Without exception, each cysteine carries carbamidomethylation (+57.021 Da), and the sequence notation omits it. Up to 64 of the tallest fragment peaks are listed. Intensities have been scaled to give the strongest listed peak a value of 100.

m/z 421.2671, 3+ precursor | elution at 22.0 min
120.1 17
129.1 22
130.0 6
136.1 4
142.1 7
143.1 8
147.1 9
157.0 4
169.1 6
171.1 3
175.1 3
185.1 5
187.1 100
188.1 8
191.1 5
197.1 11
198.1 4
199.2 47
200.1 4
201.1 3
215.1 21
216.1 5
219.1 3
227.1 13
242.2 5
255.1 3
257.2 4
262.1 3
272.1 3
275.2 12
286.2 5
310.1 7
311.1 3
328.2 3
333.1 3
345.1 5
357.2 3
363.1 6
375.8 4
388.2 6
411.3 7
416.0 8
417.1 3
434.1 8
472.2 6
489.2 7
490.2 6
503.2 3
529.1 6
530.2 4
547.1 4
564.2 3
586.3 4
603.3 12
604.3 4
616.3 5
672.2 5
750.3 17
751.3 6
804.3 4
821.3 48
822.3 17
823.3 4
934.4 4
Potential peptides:
#1 LLTIAFNTLKK 0.99
Mods: none
Chemical formula: C60H104N14O15
Monoisotopic mass: 1260.7806 Da
Error: -0.9 ppm
Matched intensity: 44%
Annotated peaks: 120.1: immonium F | 129.1: y1-H2O | 147.1: y1 | 199.2: a2 | 227.1: b2 | 275.2: y2 | 310.1: b3-H2O | 328.2: b3 | 375.8: y6++ | 388.2: y3 | 411.3: y7++ | 489.2: y4 | 603.3: y5 | 604.3: y5 isotope | 750.3: y6 | 751.3: y6 isotope | 821.3: y7 | 822.3: y7 isotope | 934.4: y8

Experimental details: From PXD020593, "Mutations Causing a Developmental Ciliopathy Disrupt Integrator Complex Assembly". Species listed for the study: Drosophila melanogaster and Homo sapiens. Sample details: strain: S2. The digestion used trypsin. Spectra from Orbitrap Fusion. MS2 resolution: low (0.5 m/z tolerance).